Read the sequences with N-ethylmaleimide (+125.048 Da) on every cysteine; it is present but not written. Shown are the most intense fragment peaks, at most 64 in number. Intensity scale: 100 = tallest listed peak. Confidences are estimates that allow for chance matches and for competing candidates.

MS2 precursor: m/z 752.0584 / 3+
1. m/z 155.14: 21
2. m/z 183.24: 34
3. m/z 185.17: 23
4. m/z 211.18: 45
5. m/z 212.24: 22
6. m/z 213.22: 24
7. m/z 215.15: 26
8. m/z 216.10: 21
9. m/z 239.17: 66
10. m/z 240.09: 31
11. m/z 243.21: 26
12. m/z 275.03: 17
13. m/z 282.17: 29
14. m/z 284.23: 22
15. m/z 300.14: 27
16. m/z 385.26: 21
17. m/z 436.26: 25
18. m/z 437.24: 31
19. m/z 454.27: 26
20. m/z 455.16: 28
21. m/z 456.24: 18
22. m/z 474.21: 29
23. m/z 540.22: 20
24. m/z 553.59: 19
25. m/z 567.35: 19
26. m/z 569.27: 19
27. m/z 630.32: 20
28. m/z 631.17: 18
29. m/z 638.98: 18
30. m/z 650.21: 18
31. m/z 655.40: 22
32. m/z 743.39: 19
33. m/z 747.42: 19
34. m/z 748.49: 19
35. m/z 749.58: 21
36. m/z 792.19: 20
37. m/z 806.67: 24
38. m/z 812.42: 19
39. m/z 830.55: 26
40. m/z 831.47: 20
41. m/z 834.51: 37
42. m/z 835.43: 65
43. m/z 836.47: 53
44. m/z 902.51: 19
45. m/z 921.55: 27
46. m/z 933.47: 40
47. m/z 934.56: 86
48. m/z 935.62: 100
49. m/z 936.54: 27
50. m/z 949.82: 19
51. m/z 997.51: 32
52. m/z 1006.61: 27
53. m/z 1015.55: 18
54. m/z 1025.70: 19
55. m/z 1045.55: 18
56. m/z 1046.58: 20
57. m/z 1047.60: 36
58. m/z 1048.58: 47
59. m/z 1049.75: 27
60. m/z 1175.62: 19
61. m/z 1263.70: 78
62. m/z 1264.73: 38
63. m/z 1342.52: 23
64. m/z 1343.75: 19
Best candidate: (+42.01)-VTGLTEGLVDVILYHQPDDK, 0.35 / anything else, 0.65
Precursor neutral mass: 2253.153 Da
Ion assignments: 215.15 = a2, 243.21 = b2, 282.17 = b3-H2O, 300.14 = b3, 385.26 = a4, 474.21 = y4, 749.58 = b14-H2O^2, 806.67 = y14^2, 902.51 = y7, 921.55 = y16^2, 1006.61 = y18^2, 1015.55 = y8, 1045.55 = b19-H2O^2, 1342.52 = y11

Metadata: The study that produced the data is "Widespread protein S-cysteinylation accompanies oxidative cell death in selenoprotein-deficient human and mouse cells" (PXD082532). The study covers Homo sapiens and Mus musculus. The sample: extract: in-gel tryptic digest. The proteins underwent trypsin digestion. Setup: Orbitrap Fusion Lumos, HCD. Fragment tolerance: 0.5 m/z.